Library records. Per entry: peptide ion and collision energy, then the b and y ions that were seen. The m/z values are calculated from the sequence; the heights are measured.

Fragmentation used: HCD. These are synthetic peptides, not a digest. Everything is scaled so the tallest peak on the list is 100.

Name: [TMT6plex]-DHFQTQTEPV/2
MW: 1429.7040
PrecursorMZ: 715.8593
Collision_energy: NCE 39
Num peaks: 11
118.086 5 y1
215.139 100 y2
345.197 34 b1
429.719 9 b5++
482.256 68 b2
493.748 3 b6++
629.324 33 b3
757.383 18 b4
858.431 4 b5
986.489 4 b6
1087.537 1 b7

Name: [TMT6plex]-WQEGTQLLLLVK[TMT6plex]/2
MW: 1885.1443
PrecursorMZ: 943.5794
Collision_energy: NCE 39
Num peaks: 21
376.276 100 y1
416.250 48 b1
475.344 52 y2
544.308 34 b2
588.428 44 y3
673.351 29 b3
701.512 30 y4
730.372 12 b4
814.596 19 y5
831.420 14 b5
927.680 10 y6
959.478 33 b6
1072.562 28 b7
1156.787 2 y8
1185.646 25 b8
1213.808 7 y9
1298.731 17 b9
1342.851 4 y10
1411.815 7 b10
1470.909 2 y11
1510.883 3 b11

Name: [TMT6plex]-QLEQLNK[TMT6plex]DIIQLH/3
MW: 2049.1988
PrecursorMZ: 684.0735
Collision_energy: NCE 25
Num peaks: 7
156.077 100 y1
269.161 33 y2
714.417 50 b8++
770.959 33 b9++
827.501 50 b10++
891.530 83 b11++
948.072 100 b12++

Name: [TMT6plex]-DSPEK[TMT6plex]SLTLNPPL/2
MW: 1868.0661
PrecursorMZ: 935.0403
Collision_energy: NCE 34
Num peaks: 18
229.155 46 y2
326.207 97 y3
345.197 11 b1
432.229 5 b2
440.250 2 y4
551.811 6 b6++
608.353 16 b7++
658.325 3 b4
658.877 41 b8++
715.419 24 b9++
772.440 100 b10++
820.967 12 b11++
1015.582 4 b5
1102.615 4 b6
1215.698 4 b7
1316.746 6 b8
1429.830 5 b9
1543.873 21 b10

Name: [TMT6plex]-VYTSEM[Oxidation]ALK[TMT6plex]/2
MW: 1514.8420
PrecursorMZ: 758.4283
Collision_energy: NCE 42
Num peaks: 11
329.239 100 b1
376.276 75 y1
489.360 32 y2
492.302 43 b2
560.397 34 y3
593.350 24 b3
680.382 19 b4
707.432 1 y4
809.424 31 b5
956.460 2 b6
1027.497 1 b7

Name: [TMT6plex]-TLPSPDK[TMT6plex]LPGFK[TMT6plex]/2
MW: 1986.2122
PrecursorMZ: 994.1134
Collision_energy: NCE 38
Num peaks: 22
331.218 61 b1
376.276 100 y1
444.302 41 b2
523.344 4 y2
541.355 2 b3
574.384 11 y6++
580.366 5 y3
599.366 4 b7++
628.387 9 b4
655.908 4 b8++
677.418 59 y4
680.424 9 y8++
723.940 2 y9++
772.466 14 y10++
790.502 9 y5
829.008 4 y11++
840.466 12 b6
1147.760 9 y6
1197.724 7 b7
1310.808 5 b8
1359.840 5 y8
1543.925 6 y10

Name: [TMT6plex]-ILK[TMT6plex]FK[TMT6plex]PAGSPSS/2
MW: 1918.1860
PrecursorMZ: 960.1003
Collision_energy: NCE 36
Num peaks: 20
193.082 3 y2
290.135 23 y3
343.254 100 b1
377.167 5 y4
456.338 18 b2
602.278 21 y7
707.991 6 b6++
732.435 5 y10++
743.510 30 b7++
772.021 37 b8++
788.977 15 y11++
813.596 29 b3
815.537 75 b9++
864.063 4 b10++
907.579 20 b11++
1106.604 12 y9
1317.922 17 b5
1463.862 4 y10
1543.034 4 b8
1576.946 7 y11